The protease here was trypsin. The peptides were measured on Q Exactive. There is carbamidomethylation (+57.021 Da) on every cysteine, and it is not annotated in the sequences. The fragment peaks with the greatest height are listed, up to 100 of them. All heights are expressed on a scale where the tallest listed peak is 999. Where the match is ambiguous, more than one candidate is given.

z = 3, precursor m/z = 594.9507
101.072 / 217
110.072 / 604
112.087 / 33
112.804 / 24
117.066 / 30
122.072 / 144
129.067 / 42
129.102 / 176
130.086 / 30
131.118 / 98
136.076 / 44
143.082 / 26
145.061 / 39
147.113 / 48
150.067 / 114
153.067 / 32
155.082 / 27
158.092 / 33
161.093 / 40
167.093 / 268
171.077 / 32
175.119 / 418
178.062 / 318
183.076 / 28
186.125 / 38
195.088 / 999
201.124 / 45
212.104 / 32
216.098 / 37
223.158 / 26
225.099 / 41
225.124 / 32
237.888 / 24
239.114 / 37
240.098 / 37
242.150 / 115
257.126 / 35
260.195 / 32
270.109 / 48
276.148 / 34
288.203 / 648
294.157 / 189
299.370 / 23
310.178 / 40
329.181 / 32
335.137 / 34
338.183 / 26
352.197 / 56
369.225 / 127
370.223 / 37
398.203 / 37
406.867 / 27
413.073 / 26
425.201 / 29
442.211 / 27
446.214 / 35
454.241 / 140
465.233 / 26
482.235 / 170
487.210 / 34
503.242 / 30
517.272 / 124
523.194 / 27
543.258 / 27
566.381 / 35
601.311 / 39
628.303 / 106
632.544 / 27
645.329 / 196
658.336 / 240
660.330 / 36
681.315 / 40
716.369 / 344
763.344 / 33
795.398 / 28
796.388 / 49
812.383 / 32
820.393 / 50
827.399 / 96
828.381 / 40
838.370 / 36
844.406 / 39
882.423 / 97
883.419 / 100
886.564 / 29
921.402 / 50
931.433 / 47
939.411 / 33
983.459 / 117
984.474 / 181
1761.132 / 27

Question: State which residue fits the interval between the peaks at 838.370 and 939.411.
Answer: The separation is 101.041, consistent with threonine (T) at residue mass 101.048.

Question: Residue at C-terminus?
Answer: R, arginine.

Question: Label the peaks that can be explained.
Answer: 175.119: y1, 288.203: y2, 517.272: y4, 645.329: y5, 716.369: y6, 145.061: b2, 482.235: b5, 838.370: b9, 939.411: b10, 158.092: y1-NH3, 628.303: y5-NH3, 827.399: y7-NH3, 921.402: b10-H2O, 117.066: a2, 454.241: a5, 270.109: internal PGD, 338.183: internal SLH, 101.072: imm Q, 110.072: imm H, 112.087: imm R-NH3

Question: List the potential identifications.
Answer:
- GSSLHPGDSTQAQNDIR: 99%

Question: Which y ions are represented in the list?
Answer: y1, y2, y4, y5 and y6.